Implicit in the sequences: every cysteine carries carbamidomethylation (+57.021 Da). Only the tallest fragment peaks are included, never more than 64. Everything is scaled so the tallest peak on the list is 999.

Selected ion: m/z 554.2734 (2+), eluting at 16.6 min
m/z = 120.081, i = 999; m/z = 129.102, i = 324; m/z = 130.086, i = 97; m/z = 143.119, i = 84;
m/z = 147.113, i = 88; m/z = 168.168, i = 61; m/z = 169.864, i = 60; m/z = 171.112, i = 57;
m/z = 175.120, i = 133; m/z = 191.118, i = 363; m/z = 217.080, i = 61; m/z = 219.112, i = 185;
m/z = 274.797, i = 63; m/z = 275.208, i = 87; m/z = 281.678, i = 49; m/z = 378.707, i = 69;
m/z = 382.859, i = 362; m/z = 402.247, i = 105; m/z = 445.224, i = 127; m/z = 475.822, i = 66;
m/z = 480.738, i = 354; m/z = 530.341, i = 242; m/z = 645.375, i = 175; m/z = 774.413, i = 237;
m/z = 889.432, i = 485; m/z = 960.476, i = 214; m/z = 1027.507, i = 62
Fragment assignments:
- 175.120: y(1) +R
- 402.247: y(3) +NL
- 530.341: y(4) +K
- 645.375: y(5) +D
- 774.413: y(6) +E
- 889.432: y(7) +D
- 445.224: y(7)^2
- 960.476: y(8) +A
- 480.738: y(8)^2
- 219.112: b(2) +FA
- 378.707: y(6)-H2O^2
- 191.118: a(2)
- 120.081: imm(F)
Rank 1: FADEDKNLR
ID confidence: 0.99
Precursor error: -3.1 ppm | Matched intensity: 71% | Cleavages seen: 7 of 8 | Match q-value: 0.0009 | Precursor neutral mass: 1106.532 Da | Order not fixed by the main ion series: N7-L8

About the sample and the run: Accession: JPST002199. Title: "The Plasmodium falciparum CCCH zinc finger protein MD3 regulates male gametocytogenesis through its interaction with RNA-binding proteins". Conditions of this sample: organism: Plasmodium falciparum. Digestion enzyme: trypsin. Fragmentation mode: HCD.